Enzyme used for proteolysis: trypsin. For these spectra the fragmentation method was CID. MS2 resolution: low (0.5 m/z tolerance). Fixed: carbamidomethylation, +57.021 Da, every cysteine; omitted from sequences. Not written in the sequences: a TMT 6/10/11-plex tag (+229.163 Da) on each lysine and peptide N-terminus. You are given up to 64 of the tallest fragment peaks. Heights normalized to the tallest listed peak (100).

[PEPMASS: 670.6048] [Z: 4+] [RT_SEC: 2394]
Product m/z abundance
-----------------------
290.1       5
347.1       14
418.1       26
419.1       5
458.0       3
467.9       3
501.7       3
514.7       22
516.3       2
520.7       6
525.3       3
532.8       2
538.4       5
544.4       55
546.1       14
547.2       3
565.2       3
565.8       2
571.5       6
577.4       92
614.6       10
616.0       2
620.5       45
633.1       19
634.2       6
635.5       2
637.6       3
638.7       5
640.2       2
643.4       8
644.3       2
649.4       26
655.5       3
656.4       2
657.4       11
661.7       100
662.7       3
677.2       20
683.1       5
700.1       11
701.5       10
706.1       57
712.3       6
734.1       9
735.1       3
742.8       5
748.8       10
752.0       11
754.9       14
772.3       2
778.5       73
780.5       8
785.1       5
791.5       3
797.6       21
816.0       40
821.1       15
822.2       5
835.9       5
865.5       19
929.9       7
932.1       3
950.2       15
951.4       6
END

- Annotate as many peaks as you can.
  816.0 b13^2
418.1 y4
865.5 b14^2
633.1 y6
821.1 y8
950.2 y9
347.1 y3
546.1 y5
752.0 b11^2
701.5 b10^2
734.1 y7
780.5 b12^2
929.9 b15^2
634.2 y6 isotope
951.4 y9 isotope
290.1 y2
419.1 y4 isotope
822.2 y8 isotope
735.1 y7 isotope
547.2 y5 isotope

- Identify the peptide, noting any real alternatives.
  1. KAEGATLSNATGAVESTSQAGDR | 99%

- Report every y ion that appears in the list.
  y2, y3, y4, y5, y6, y7, y8 and y9.

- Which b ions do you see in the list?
  b10, b11, b12, b13, b14 and b15.

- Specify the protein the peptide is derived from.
  Protein kinase C and casein kinase substrate in neurons protein 1 (Pacsin1, Q61644), residues 319 to 341.